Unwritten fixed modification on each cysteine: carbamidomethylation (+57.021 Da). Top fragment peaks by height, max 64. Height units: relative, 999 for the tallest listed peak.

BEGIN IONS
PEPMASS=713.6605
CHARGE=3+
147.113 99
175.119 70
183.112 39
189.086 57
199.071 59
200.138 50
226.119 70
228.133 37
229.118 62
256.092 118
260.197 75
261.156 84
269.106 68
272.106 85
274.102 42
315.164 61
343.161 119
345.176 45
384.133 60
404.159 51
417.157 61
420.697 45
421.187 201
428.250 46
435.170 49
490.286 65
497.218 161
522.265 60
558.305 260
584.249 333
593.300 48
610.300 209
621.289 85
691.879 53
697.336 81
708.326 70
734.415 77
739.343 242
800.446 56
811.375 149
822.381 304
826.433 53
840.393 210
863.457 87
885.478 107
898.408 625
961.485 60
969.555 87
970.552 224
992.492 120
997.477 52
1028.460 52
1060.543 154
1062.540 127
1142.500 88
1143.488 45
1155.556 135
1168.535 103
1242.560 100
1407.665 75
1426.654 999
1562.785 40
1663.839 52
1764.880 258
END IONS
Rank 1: HMDIIETMGNVSNIYCNK - confident, 99%
Calculated monoisotopic mass: 2137.9595 Da | Matched intensity: 45% | Protein's organism: Nematostella vectensis | Measured neutral mass: 2137.960 Da | Stretches of unproven order: H1-M2
Labelled peaks:
147.113 y1+
261.156 y2+
421.187 y3+
584.249 y4+
697.336 y5+
811.375 y6+
898.408 y7+
997.477 y8+
1168.535 y10+
269.106 b2+
384.133 b3+
497.218 b4+
610.300 b5+
739.343 b6+
840.393 b7+
420.697 b7++
1028.460 b9+
1142.500 b10+
621.289 b11++
404.159 y3-NH3+
822.381 b7-H2O+
200.138 int(NI-CO)
228.133 int(NI)
229.118 int(DI)
315.164 int(SNI)

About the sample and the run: Organism of origin: Nematostella vectensis. Proteins were digested with trypsin. Acquisition was done on Q Exactive. The peak lists were processed by MaxQuant, which moves fragments of known charge to their 1+ m/z.